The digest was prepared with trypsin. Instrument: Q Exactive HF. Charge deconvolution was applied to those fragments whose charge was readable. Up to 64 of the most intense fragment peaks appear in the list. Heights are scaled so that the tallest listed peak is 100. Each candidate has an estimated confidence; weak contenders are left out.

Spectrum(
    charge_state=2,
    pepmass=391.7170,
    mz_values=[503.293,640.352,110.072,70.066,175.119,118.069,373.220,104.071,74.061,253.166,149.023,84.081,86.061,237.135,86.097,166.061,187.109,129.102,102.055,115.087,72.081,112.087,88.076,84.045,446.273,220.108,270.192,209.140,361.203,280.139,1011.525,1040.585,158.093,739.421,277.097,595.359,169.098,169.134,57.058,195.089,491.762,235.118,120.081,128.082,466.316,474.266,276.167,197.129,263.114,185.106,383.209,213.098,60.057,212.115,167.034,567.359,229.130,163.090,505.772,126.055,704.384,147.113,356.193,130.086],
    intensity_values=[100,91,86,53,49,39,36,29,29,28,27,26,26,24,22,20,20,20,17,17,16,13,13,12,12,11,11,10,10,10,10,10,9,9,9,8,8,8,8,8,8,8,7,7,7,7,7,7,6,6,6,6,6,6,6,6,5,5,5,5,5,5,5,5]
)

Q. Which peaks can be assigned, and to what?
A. 175.12: y1 +R, 446.27: y4 +SLA, 503.29: y5 +G, 640.35: y6 +H, 280.14: b2 +[+43.0058]-VH, 158.09: y1-NH3, 229.13: y2-NH3, 115.09: a1, 72.08: imm(V), 86.10: imm(L/I), 110.07: imm(H), 112.09: imm(R-NH3)

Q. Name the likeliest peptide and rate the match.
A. [+43.0058]-VHGSLAR
Match confidence: probable

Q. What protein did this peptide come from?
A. Small ribosomal subunit protein eS30A (RPS30A, P0CX33), residues 4 to 10.

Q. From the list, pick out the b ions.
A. b2.

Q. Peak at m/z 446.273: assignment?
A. m/z 446.273 is y4: the last 4 residues (SLAR), charge 1+.